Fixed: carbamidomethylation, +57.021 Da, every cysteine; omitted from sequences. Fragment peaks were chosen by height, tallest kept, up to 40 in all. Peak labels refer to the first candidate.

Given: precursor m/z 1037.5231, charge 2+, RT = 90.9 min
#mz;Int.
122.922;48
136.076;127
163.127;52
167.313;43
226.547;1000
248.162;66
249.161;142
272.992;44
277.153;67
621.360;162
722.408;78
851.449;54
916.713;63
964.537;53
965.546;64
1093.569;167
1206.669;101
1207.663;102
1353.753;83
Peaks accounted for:
imm Y	136.08
y2	248.16
a2	249.16
b2	277.15
y5	621.36
y6	722.41
y7	851.45
y8	964.54
y8 iso1	965.55
y9	1093.57
y10	1206.67
y10 iso1	1207.66
y11	1353.75
Likeliest peptide: YLSENNFLEIETPYLTK, probability 0.99
Calculated mass: 2073.0306 Da
Intensity explained: 50%
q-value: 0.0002
From protein: Aspartate--tRNA ligase (aspS, A0A1M7SV08)
Position in protein: 150-166
Organism: Fervidobacterium gondwanense
Measured neutral mass: 2073.032 Da

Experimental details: Source organism: Fervidobacterium gondwanense DSM 13020. The sample: strain: DSM 13020; genome: CP126501. Digested with trypsin. Mass spectrometer: Orbitrap Exploris 480.